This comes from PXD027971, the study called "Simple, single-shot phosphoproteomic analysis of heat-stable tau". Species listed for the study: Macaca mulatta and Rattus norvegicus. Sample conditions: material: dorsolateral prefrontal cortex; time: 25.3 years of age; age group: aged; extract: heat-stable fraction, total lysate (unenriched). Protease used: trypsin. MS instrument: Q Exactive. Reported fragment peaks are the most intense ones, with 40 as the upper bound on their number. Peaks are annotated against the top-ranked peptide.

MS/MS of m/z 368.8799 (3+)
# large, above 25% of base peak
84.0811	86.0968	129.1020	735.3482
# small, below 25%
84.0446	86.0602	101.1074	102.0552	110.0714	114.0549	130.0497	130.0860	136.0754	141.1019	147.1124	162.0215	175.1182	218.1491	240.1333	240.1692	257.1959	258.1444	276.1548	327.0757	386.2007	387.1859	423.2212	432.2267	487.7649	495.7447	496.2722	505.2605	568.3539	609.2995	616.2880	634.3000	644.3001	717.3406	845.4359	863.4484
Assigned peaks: 147.1124 is y1 +K | 276.1548 is y2 +E | 505.2605 is y4 +TQ | 634.3000 is y5 +E | 735.3482 is y6 +T | 863.4484 is y7 +K | 432.2267 is y7++ | 496.2722 is y8++ +K | 129.1020 is y1-H2O | 130.0860 is y1-NH3 | 258.1444 is y2-H2O | 386.2007 is y3-H2O | 387.1859 is y3-NH3 | 616.2880 is y5-H2O | 717.3406 is y6-H2O | 845.4359 is y7-H2O | 423.2212 is y7-H2O++ | 487.7649 is y8-NH3++ | 257.1959 is int KK | 84.0446 is immonium E-H2O | 84.0811 is immonium K-NH3 | 86.0968 is immonium L/I | 101.1074 is immonium K | 102.0552 is immonium E
Proposed peptide: LKKTETQEK
Match probability: 99%
Bonds covered: 7 of 8
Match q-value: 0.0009
Residues whose order the peaks leave open: T6-Q7